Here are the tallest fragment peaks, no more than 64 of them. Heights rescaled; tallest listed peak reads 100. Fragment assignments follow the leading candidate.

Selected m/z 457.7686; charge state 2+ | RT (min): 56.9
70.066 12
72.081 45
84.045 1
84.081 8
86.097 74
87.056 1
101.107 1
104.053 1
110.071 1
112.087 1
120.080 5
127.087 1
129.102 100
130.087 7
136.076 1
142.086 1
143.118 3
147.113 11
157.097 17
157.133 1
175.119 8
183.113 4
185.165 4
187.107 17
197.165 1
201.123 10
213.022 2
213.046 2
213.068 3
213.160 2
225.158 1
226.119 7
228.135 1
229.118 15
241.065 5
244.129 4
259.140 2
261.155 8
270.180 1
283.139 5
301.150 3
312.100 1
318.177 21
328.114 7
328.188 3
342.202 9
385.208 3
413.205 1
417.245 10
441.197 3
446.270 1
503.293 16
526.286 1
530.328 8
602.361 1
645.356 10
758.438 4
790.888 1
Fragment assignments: 147.113 is y1 +K, 261.155 is y2 +N, 318.177 is y3 +G, 417.245 is y4 +V, 530.328 is y5 +L, 645.356 is y6 +D, 758.438 is y7 +L, 157.097 is b2 +GV, 270.180 is b3 +L, 385.208 is b4 +D, 130.087 is y1-NH3, 244.129 is y2-NH3, 301.150 is y3-NH3, 129.102 is a2, 185.165 is internal VL-CO, 201.123 is internal LD-CO, 213.160 is internal VL, 229.118 is internal LD, 328.188 is internal VLD, 342.202 is internal LDL, 72.081 is immonium V, 84.081 is immonium K-NH3, 86.097 is immonium L/I, 87.056 is immonium N, 101.107 is immonium K
Candidates:
1. GVLDLVGNK: high
PTMs: none
Calculated mass: 913.5233 Da
Precursor error: -0.7 ppm
Explained intensity: 76%
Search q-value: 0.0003
From protein: Peptide chain release factor 3 (prfC, A0A1I7NT30)

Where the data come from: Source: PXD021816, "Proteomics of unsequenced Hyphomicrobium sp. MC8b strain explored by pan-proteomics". The biological source of the sample is Hyphomicrobium sp. MC8b. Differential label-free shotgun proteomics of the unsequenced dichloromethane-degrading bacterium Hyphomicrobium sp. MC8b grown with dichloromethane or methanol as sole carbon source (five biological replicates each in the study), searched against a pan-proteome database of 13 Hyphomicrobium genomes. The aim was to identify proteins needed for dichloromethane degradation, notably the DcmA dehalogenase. Sample details: strain: MC8b; material: cells; medium: mineral minimal medium; time: exponential phase; genome: PRJEB40967. Enzyme: trypsin. The mass spectrometer used for acquisition was Q Exactive HF.